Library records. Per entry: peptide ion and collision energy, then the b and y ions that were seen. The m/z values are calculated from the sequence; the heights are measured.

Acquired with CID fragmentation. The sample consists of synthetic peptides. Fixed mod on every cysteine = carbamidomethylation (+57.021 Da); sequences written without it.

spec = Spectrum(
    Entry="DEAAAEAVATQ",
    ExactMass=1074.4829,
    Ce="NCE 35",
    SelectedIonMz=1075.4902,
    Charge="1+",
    msms={458.188: (1, "b5+"), 489.267: (3, "y5+"), 587.231: (4, "b6+"), 618.309: (2, "y6+"), 658.268: (25, "b7+"), 689.346: (2, "y7+"), 757.336: (78, "b8+"), 760.384: (2, "y8+"), 828.373: (77, "b9+"), 831.421: (2, "y9+"), 929.421: (100, "b10+")}
)

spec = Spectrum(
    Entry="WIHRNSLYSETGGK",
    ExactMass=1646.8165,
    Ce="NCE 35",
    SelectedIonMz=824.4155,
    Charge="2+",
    msms={261.156: (12, "y3+"), 300.171: (3, "b2+"), 362.203: (47, "y4+"), 371.174: (3, "y7++"), 427.716: (1, "y8++"), 437.230: (12, "b3+"), 454.248: (2, "b7++"), 491.246: (12, "y5+"), 528.254: (1, "y10++"), 535.780: (9, "b8++"), 578.278: (55, "y6+"), 579.296: (20, "b9++"), 593.331: (13, "b4+"), 606.304: (5, "y11++"), 643.817: (16, "b10++"), 674.834: (100, "y12++"), 694.341: (17, "b11++"), 707.374: (13, "b5+"), 722.852: (12, "b12++"), 731.376: (15, "y13++"), 741.341: (38, "y7+"), 751.363: (40, "b13++"), 794.406: (20, "b6+"), 854.425: (12, "y8+"), 907.490: (50, "b7+"), 941.457: (12, "y9+"), 1055.500: (22, "y10+"), 1070.553: (83, "b8+"), 1157.585: (13, "b9+"), 1211.601: (13, "y11+"), 1286.628: (67, "b10+"), 1348.660: (14, "y12+"), 1387.675: (17, "b11+"), 1444.697: (13, "b12+"), 1501.718: (10, "b13+")}
)

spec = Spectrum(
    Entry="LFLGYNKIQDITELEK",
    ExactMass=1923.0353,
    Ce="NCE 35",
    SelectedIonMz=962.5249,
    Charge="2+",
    msms={276.155: (2, "y2+"), 374.244: (2, "b3+"), 389.239: (18, "y3+"), 431.265: (2, "b4+"), 518.282: (9, "y4+"), 594.329: (5, "b5+"), 596.822: (4, "b10++"), 608.843: (2, "y10++"), 619.330: (31, "y5+"), 653.364: (2, "b11++"), 665.864: (5, "y11++"), 703.888: (6, "b12++"), 708.372: (6, "b6+"), 732.414: (56, "y6+"), 747.396: (9, "y12++"), 768.409: (8, "b13++"), 775.907: (45, "y13++"), 824.951: (8, "b14++"), 832.449: (100, "y14++"), 836.466: (14, "b7+"), 847.441: (34, "y7+"), 889.472: (5, "b15++"), 905.983: (36, "y15++"), 949.551: (30, "b8+"), 975.499: (33, "y8+"), 1077.609: (19, "b9+"), 1088.583: (72, "y9+"), 1192.636: (46, "b10+"), 1216.678: (30, "y10+"), 1305.720: (23, "b11+"), 1330.721: (43, "y11+"), 1406.768: (10, "b12+"), 1493.785: (9, "y12+"), 1535.810: (15, "b13+"), 1550.806: (21, "y13+"), 1648.895: (11, "b14+"), 1663.890: (5, "y14+"), 1777.937: (8, "b15+")}
)

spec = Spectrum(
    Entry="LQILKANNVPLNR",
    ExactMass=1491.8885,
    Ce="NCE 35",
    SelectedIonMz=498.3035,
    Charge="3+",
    msms={175.119: (4, "y1+"), 242.150: (27, "b2+"), 250.153: (12, "y4++"), 289.162: (2, "y2+"), 299.687: (1, "y5++"), 355.234: (12, "b3+"), 356.709: (3, "y6++"), 402.246: (4, "y3+"), 448.272: (16, "b8++"), 449.249: (9, "y8++"), 468.318: (8, "b4+"), 513.296: (4, "y9++"), 569.838: (21, "y10++"), 596.413: (2, "b5+"), 598.367: (2, "y5+"), 626.380: (100, "y11++"), 690.410: (7, "y12++"), 895.536: (7, "b8+"), 897.490: (3, "y8+"), 994.604: (4, "b9+")}
)

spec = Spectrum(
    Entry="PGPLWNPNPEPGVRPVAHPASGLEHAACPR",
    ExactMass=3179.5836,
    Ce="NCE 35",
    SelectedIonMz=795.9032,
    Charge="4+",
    msms={272.172: (2, "y2+"), 337.499: (5, "y9+++"), 356.171: (2, "y6++"), 365.218: (4, "b4+"), 366.510: (2, "y10+++"), 390.189: (1, "y11+++"), 432.202: (3, "y3+"), 468.226: (1, "y13+++"), 477.235: (1, "y8++"), 491.905: (2, "y14+++"), 503.239: (9, "y4+"), 505.745: (3, "y9++"), 549.261: (5, "y10++"), 551.298: (13, "b5+"), 557.279: (2, "y16+++"), 574.277: (10, "y5+"), 584.780: (3, "y11++"), 609.313: (3, "y17+++"), 633.306: (24, "y12++"), 639.336: (6, "b18+++"), 642.336: (3, "y18+++"), 661.343: (4, "y19+++"), 665.341: (14, "b6+"), 671.687: (2, "b19+++"), 693.694: (53, "y20+++"), 695.366: (11, "b20+++"), 701.836: (8, "y13++"), 711.336: (16, "y6+"), 724.376: (8, "b21+++"), 736.708: (4, "y21+++"), 737.354: (10, "y14++"), 743.383: (6, "b22+++"), 756.391: (4, "b14++"), 762.393: (5, "b7+"), 769.059: (27, "y22+++"), 781.078: (15, "b23+++"), 786.889: (33, "y15++"), 804.918: (2, "b15++"), 807.073: (8, "y23+++"), 824.092: (7, "b24+++"), 835.415: (4, "y16++"), 839.424: (100, "y24+++"), 840.378: (37, "y7+"), 854.452: (4, "b16++"), 869.779: (13, "b25+++"), 876.436: (4, "b8+"), 877.438: (53, "y25+++"), 889.970: (10, "b17++"), 893.458: (11, "b26+++"), 917.137: (7, "b27+++"), 939.465: (30, "y26+++"), 953.462: (4, "y8+"), 958.500: (30, "b18++"), 970.480: (5, "b28+++"), 973.489: (5, "b9+"), 977.159: (4, "y27+++"), 991.510: (5, "y19++"), 1002.831: (3, "b29+++"), 1007.026: (4, "b19++"), 1009.510: (6, "y28+++"), 1010.484: (7, "y9+"), 1028.518: (7, "y29+++"), 1040.037: (6, "y20++"), 1042.545: (5, "b20++"), 1086.061: (5, "b21++"), 1097.516: (7, "y10+"), 1102.532: (12, "b10+"), 1104.558: (5, "y21++"), 1114.572: (2, "b22++"), 1153.085: (14, "y22++"), 1168.553: (1, "y11+"), 1171.114: (3, "b23++"), 1210.106: (3, "y23++"), 1235.635: (6, "b24++"), 1258.632: (3, "y24++"), 1265.606: (4, "y12+")}
)